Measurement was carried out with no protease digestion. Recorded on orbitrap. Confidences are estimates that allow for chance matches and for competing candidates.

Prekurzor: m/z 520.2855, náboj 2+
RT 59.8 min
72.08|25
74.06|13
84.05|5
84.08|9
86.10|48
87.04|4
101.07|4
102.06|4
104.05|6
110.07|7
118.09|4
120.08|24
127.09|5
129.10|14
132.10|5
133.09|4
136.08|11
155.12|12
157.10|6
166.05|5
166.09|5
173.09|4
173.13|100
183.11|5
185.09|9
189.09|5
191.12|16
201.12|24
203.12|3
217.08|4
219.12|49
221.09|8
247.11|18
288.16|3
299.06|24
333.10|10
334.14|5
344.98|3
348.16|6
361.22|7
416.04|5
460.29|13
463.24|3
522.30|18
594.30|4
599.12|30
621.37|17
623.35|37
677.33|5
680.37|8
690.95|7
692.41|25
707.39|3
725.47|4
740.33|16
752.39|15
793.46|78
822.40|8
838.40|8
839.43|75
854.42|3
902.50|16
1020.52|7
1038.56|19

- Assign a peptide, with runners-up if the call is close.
  M(ox)VTAVAYRL 0.99

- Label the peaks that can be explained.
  {"y1": 132.10, "y4": 522.30, "y5": 621.37, "y6": 692.41, "y7": 793.46, "b2": 247.11, "b3": 348.16, "b2-CH4SO": 183.11, "a2": 219.12, "imm(V)": 72.08, "imm(T)": 74.06, "imm(L/I)": 86.10, "imm(M)": 104.05, "imm(Y)": 136.08}

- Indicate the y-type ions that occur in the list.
  y1, y4, y5, y6 and y7.

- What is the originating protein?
  Hexokinase-1 (HK1, P19367), residues 455 to 463; it is shared, with other genes numbering 1.

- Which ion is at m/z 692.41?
  The ion y6 gives the peak at m/z 692.41; it corresponds to the last 6 residues (AVAYRL), charge 1+.

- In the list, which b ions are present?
  b2 and b3.